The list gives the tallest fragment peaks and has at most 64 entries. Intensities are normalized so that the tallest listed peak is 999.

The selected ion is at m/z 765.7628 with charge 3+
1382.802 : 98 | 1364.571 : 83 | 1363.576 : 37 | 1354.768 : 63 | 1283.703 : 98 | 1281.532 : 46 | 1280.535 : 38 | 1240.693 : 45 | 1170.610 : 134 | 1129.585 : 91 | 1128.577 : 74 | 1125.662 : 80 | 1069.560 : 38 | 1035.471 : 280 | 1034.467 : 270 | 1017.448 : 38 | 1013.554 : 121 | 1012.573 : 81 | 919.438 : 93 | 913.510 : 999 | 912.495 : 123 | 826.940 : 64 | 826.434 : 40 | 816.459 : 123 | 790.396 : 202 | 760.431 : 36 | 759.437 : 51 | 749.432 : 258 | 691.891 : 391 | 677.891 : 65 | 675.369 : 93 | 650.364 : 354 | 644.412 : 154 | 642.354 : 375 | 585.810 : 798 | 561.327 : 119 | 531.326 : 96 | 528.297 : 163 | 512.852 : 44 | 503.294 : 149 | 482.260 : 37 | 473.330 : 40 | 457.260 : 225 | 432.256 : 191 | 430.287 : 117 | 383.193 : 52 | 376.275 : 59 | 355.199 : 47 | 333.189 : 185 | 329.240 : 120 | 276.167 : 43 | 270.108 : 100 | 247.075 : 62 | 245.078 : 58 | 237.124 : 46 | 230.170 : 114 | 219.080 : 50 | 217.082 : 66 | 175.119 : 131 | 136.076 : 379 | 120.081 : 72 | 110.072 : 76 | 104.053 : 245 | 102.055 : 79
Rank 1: [+229.1629]-WRPIASDDIVPGDIVSIGR
Certainty: very strong
Modified residues: a TMT 6/10/11-plex tag on the N-terminus
Elemental formula: C100[13C]4H168N27[15N]O30
Explained intensity: 50%
Backbone bonds with an ion: 10 of 18
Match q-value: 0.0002
Protein: Endoplasmic reticulum transmembrane helix translocase (Atp13a1, A6KAB6)
Position in protein: 303-321
Protein's organism: Rattus norvegicus
Measured neutral mass: 2294.267 Da
Order not fixed by the main ion series: W1-D7, S16-G18
Peak assignments: 913.510: y9 | 585.810: b8(2+) | 691.891: b10(2+) | 642.354: b9(2+) | 457.260: y9(2+) | 432.256: y4 | 528.297: b7(2+) | 644.412: y6 | 1170.610: b8 | 175.119: y1 | 816.459: y8 | 230.170: whole tag | 270.108: int. PGD | 1283.703: b9 | 531.326: y5 | 1012.573: y10 | 1125.662: y11 | 826.940: b13(2+) isotope | 383.193: int. PGDI | 759.437: y7 | 1240.693: y12 | 826.434: b13(2+) | 482.260: int. PGDIV
Probable second peptide in the scan: [+229.1629]-VTMNDEDMDTYVFAVGTR, 3+, precursor 765.03. Ions: 276.167: y2 | 333.189: y3 | 430.287: b2 | 503.294: y5 | 561.327: b3 | 650.364: y6 | 675.369: b4 | 749.432: y7 | 790.396: b5 | 912.495: y8 | 919.438: b6 | 1034.467: b7 | 1128.577: y10 | 1280.535: b9

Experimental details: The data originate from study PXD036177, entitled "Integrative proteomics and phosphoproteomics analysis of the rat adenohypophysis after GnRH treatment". Sample species: Rattus norvegicus. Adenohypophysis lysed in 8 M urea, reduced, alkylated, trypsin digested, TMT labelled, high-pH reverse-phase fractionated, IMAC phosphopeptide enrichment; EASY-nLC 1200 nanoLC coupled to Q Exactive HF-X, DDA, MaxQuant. Experimental condition: material: adenohypophysis; multiplexed conditions: negative control and GnRH (gonadorelin) treated. The protease here was trypsin. Fragmentation: HCD.